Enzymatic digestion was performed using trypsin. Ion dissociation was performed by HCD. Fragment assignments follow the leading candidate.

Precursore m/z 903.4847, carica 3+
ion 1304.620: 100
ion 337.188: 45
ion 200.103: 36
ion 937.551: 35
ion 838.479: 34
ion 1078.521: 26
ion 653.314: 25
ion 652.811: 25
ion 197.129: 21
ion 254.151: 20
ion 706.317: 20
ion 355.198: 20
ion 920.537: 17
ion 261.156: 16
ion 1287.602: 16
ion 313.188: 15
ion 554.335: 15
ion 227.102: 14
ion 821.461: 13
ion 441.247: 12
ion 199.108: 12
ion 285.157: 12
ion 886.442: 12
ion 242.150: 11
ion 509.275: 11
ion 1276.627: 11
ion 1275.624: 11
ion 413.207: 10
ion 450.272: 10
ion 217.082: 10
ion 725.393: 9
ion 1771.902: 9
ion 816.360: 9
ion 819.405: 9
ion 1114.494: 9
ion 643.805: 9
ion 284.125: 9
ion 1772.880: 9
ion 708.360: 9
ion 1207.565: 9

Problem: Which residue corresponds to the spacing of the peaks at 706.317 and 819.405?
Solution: The spacing comes out at 113.088. That corresponds to leucine or isoleucine (L/I), residue mass 113.084.

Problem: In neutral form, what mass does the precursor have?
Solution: The m/z less the proton mass (1.00728), all multiplied by 3, is 2707.432 Da.

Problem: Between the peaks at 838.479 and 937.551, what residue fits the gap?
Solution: The residue matching the gap of 99.072 is valine (V), residue mass 99.068.

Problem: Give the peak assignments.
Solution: 261.156 -> y2+ +NK; 706.317 -> y6+; 819.405 -> y7+ +I; 1078.521 -> y10+ +GTT; 1207.565 -> y11+ +E; 1304.620 -> y12+ +P; 652.811 -> y12++; 1771.902 -> y17+; 886.442 -> y17++; 200.103 -> b2+ +AQ; 313.188 -> b3+ +I; 441.247 -> b4+ +Q; 554.335 -> b5+ +I; 725.393 -> b7+ +GN; 838.479 -> b8+ +I; 937.551 -> b9+ +V; 1287.602 -> y12-NH3+; 643.805 -> y12-H2O++; 708.360 -> b7-NH3+; 821.461 -> b8-NH3+; 197.129 -> VP internal; 199.108 -> PE-CO internal; 227.102 -> PE internal; 242.150 -> QI internal; 254.151 -> PVG internal; 284.125 -> PEG internal; 285.157 -> IGN internal; 355.198 -> PVGT internal; 653.314 -> y12++ isotope

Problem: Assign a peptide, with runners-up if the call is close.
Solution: AQIQIGNIVPVGTLPEGTTICNVENK, probability 99%